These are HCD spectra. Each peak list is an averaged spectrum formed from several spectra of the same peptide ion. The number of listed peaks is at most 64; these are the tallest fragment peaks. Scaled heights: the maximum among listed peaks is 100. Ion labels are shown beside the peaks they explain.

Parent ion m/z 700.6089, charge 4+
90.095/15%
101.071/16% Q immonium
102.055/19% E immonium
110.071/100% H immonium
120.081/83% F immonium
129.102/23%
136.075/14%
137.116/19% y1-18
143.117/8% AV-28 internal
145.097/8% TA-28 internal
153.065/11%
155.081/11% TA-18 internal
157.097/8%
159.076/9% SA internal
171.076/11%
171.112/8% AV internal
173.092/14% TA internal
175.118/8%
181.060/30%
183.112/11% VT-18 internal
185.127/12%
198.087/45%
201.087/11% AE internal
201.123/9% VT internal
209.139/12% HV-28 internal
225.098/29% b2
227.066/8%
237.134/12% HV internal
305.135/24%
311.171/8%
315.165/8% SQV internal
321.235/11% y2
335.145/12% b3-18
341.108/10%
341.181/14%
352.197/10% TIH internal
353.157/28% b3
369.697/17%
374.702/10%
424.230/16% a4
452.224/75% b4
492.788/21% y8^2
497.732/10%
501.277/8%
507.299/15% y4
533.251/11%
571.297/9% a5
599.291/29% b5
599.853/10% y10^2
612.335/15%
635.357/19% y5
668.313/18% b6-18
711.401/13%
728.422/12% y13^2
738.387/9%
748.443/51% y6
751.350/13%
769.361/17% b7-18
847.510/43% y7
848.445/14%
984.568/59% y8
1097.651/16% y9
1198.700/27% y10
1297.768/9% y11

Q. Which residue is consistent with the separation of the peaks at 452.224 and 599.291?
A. With a residue mass of 147.068, phenylalanine (F) matches the gap of 147.067.

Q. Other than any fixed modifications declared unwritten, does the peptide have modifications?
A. Yes, modified as follows: a heavy SILAC label on R24 and a heavy SILAC label on K25.

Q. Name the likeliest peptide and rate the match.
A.
- HSQVFSTAEDNQSAVTIHVLQGER[Label:13C(6)15N(4)]K[Label:13C(6)15N(2)], 0.99

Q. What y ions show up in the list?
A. y2, y4, y5, y6, y7, y8, y9, y10, y11 and y13.

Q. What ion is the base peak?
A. Peak m/z 110.071 -> H immonium: the immonium ion of histidine.

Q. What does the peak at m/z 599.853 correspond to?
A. At m/z 599.853: y10^2, corresponding to the last 10 residues (TIHVLQGERK), charge 2+.